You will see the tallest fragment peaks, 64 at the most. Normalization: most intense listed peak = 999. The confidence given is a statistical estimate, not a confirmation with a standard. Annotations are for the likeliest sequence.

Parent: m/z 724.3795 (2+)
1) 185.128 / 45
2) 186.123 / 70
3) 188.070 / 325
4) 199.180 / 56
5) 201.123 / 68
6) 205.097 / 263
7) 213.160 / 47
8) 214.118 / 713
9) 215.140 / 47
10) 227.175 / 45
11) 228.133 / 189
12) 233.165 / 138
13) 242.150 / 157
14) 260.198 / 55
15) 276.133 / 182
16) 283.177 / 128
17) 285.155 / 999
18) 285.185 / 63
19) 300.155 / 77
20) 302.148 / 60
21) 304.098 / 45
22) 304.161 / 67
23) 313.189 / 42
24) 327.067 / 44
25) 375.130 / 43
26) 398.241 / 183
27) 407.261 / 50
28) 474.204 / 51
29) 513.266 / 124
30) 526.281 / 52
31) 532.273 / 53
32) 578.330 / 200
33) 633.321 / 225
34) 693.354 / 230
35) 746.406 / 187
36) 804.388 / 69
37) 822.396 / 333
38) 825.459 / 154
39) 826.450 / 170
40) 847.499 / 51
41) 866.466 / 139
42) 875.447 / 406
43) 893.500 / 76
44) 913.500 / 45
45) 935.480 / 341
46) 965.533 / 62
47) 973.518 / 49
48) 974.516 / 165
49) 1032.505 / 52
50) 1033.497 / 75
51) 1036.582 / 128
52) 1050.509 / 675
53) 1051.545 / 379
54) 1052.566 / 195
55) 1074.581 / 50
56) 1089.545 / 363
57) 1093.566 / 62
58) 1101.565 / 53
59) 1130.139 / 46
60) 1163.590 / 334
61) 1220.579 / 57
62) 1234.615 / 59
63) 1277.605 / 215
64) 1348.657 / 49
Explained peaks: y2 +LK = 260.20, y3 +F = 407.26, y5 +GN = 578.33, y6 +D = 693.35, y7 +E = 822.40, y8 +L = 935.48, y9 +D = 1050.51, y10 +L = 1163.59, y11 +A = 1234.62, b2 +[+43.0058]-GL = 214.12, b3 +A = 285.16, b4 +L = 398.24, b5 +D = 513.27, y7-H2O = 804.39, y9-H2O = 1032.51, a2 = 186.12, internal-LA = 185.13, internal-ALD = 300.16
Assignment: [+43.0058]-GLALDLEDGNFLK (prob. 99%)
Modifications: carbamylation on the N-terminus; Molecular formula: C64H102N16O22; Calculated mass: 1446.7355 Da; Mass error: +6.2 ppm; Matched intensity: 45%; From protein: 5'-nucleotidase domain-containing protein 1 (NT5DC1, Q5TFE4); Location: 65-77; Observed mass: 1446.744 Da; Order not shown by the fragments: G1-L2, G9-N10, L12-K13

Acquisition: Species of origin: Homo sapiens. Conditions of this sample: material: cell lysate tryptic digest; method: 1D RP UHPLC-MS/MS, 480 min gradient. The proteins had been digested by trypsin. Fragmentation type: HCD.